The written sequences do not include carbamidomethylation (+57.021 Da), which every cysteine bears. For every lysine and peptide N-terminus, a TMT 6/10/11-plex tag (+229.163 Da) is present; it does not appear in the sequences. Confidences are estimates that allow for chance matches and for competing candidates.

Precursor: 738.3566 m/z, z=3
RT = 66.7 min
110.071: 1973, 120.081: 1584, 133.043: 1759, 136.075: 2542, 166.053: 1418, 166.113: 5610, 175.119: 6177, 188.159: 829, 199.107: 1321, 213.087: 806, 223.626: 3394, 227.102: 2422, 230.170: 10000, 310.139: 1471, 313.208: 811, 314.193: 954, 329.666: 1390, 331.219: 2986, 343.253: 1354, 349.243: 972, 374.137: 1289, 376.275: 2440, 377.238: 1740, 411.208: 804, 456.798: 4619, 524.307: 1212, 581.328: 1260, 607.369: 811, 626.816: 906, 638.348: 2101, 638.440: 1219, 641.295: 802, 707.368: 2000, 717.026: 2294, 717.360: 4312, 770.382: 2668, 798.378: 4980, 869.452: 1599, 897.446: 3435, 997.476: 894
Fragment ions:
175.119 → y_1
331.219 → y_2
166.113 → y_2^2
223.626 → y_3^2
329.666 → y_5^2
377.238 → b_1
524.307 → b_2
581.328 → b_3
638.348 → b_4
798.378 → b_5
897.446 → b_6
313.208 → y_2-H2O
314.193 → y_2-NH3
641.295 → y_5-NH3
349.243 → a_1
770.382 → a_5
869.452 → a_6
717.026 → precursor-CH4SO^3
199.107 → internal-TP
213.087 → internal-PD
227.102 → internal-PE
374.137 → internal-PEM[Oxidation]
120.081 → imm. F
133.043 → imm. C(cam)
230.170 → cleaved tag
717.360 → precursor-CH4SO^3+i
Ranked matches:
#1 FFGGCVPEM[Oxidation]ALTPDDRR (almost certain)
Mods: oxidation on M9
Formula: C93[13C]4H150N25[15N]O29S2
Calculated mass: 2212.0608 Da
Backbone bonds with an ion: 10 of 16
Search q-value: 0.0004
Protein's organism: Mus musculus
Stretches of unproven order: P7-T12, P13-D14

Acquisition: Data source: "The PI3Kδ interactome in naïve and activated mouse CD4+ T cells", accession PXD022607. The origin of the sample is Mus musculus. Digestion protease: trypsin. Fragmentation was carried out by HCD, with Q Exactive Plus as the instrument.